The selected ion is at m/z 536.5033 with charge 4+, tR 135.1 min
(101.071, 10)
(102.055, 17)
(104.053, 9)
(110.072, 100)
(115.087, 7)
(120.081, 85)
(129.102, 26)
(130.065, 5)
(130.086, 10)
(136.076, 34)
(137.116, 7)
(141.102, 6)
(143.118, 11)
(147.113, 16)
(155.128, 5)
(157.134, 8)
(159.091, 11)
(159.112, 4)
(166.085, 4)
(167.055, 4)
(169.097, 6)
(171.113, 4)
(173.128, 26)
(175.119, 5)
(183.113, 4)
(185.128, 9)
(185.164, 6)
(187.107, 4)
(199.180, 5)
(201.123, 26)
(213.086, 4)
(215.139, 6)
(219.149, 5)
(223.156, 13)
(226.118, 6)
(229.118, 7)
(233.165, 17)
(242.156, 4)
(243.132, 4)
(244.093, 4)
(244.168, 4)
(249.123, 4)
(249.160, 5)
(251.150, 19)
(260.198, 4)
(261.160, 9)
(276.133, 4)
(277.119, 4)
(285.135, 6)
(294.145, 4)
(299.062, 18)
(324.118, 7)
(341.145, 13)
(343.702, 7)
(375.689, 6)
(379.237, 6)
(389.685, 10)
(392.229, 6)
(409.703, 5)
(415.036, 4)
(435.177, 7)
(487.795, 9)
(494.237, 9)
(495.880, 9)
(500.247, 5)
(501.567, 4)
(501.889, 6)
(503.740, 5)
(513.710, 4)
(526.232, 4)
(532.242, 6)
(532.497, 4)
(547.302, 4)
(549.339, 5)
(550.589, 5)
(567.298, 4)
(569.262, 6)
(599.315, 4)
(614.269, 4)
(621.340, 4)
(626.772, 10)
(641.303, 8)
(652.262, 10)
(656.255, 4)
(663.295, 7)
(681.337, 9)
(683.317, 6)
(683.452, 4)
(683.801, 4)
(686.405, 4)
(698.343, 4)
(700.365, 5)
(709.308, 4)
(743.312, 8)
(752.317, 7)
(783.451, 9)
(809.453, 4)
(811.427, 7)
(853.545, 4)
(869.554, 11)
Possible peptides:
1. HLQDFHLN(+0.98)GFDHNFC(+57.02)LK (99%)
PTMs: deamidation on N8 and carbamidomethylation on C15; Molecular formula: C97H135N27O27S; Share of listed intensity explained: 41%; From protein: Galactose mutarotase (GALM, Q96C23); Protein positions: 233-249; Observed mass: 2141.984 Da
Assigned peaks: 110.072 [imm(H)], 120.081 [imm(F)], 129.102 [y1-H2O], 251.150 [b2], 147.113 [y1], 223.156 [a2], 626.772 [y10²⁺], 389.685 [b6²⁺], 130.086 [y1-NH3], 101.071 [imm(Q)], 681.337 [y5], 494.237 [b4], 641.303 [b5], 663.295 [b11²⁺], 683.317 [y11²⁺], 569.262 [y9²⁺], 532.242 [b9²⁺], 409.703 [y6²⁺], 503.740 [b8²⁺], 550.589 [y13³⁺], 567.298 [y4], 501.567 [y12³⁺], 260.198 [y2], 526.232 [b13³⁺]

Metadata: Organism of origin: Homo sapiens. Sample details: material: prostate tissue (FFPE radical prostatectomy); extract: whole cell protein extract, SAX fractionated; method: Super-SILAC spike-in reference, Q Exactive. Proteins were digested with trypsin. The fragmentation method was HCD.